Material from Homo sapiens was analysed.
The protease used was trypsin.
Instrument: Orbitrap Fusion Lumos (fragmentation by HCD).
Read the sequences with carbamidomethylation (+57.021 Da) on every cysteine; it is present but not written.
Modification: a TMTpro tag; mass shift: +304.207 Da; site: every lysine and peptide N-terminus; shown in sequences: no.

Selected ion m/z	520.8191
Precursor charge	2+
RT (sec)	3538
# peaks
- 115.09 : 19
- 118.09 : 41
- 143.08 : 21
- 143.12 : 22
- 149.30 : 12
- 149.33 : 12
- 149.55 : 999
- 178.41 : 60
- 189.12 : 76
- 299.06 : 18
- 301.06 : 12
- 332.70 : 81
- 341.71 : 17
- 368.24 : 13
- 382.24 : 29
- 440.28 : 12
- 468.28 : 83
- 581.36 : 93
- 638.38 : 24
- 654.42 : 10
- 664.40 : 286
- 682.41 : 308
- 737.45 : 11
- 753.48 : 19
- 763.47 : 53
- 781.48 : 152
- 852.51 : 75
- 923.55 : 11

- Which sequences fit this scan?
  YLTVAAV, probability 99%

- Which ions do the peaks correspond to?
  - internal AA-CO, 115.09
- y1, 118.09
- internal AA, 143.08
- y2, 189.12
- a1, 440.28
- b1, 468.28
- b2, 581.36
- a3, 654.42
- b3-H2O, 664.40
- b3, 682.41
- a4, 753.48
- b4-H2O, 763.47
- b4, 781.48
- b5, 852.51
- b6, 923.55

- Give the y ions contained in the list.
  y1 and y2.

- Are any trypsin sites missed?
  Zero.

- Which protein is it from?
  Tubulin beta-4A chain (TUBB4A, P04350), residues 310 to 316; number of other genes with the same peptide: 2.

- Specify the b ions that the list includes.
  b1, b2, b3, b4, b5 and b6.